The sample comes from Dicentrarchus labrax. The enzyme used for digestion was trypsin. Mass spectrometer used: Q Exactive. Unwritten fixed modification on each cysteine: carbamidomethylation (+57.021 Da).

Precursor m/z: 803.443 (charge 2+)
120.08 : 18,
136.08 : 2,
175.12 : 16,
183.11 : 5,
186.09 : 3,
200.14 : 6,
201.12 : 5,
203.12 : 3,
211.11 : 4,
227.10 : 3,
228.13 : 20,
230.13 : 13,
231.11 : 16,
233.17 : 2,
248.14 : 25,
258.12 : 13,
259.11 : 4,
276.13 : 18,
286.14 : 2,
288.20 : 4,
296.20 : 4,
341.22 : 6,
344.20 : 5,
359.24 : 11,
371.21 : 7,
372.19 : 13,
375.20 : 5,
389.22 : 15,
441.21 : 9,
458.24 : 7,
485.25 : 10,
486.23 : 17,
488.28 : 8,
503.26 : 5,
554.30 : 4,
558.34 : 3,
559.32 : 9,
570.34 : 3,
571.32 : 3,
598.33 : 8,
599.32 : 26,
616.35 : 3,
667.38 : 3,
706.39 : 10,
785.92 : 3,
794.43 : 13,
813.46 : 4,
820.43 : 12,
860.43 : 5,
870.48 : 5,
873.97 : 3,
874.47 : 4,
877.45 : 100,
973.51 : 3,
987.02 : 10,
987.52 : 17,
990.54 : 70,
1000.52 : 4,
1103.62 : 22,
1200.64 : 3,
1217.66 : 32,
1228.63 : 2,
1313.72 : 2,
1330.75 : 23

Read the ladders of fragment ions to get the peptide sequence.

The 2+ precursor at m/z 803.443 corresponds to a neutral mass of 1604.871 Da.

y series, C-terminal end first, starting from the mass of water plus a proton (19.018):
y1 175.12: +156.10 = R
y2 288.20: +113.08 = L/I
y3 359.24: +71.04 = A
y4 488.28: +129.04 = E
y5 559.32: +71.04 = A
y6 706.39: +147.07 = F
y7 820.43: +114.04 = N
y8 877.45: +57.02 = G
y9 990.54: +113.09 = L/I
y10 1103.62: +113.08 = L/I
y11 1217.66: +114.04 = N
y12 1330.75: +113.09 = L/I
Subtracting the last y ion from MH+: 275.13 = a gap, perhaps F + Q, or K + M(+15.99)

b ions read from the N-terminal end; the starting point is a proton (1.007):
b2 276.13: +275.12 = a gap, perhaps F + Q, or K + M(+15.99)
b3 389.22: +113.09 = L/I
b4 503.26: +114.04 = N
b5 616.35: +113.09 = L/I

Reading, N- to C-terminus: <275.12>LNLLGNFAEALR (unresolved stretches are given as masses). Any L could be I.

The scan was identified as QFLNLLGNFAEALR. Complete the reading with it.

- QF: calculated 275.127, observed 275.12
Peptide mass: 1604.867 Da (calculated).

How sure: very high
Annotated peaks: y8+ (877.45); y9+ (990.54); y11+ (1217.66); b5-NH3+ (599.32); a2+ (248.14); y12+ (1330.75); y10+ (1103.62); internal LN (228.13); b2+ (276.13); immonium F (120.08); b4-NH3+ (486.23); y1+ (175.12); b3+ (389.22); b2-H2O+ (258.12); b3-NH3+ (372.19); parent-H2O++ (794.43); y7+ (820.43); y3+ (359.24); y6+ (706.39); b4-H2O+ (485.25); y5+ (559.32); b5-H2O+ (598.33); y4+ (488.28); b3-H2O+ (371.21); internal LNL (341.22); internal LN-CO (200.14); b4+ (503.26); y8-NH3+ (860.43); internal FLN (375.20); b2-NH3+ (259.11); y2+ (288.20); y9-NH3+ (973.51); y11-NH3+ (1200.64); b5+ (616.35); y12-NH3+ (1313.72)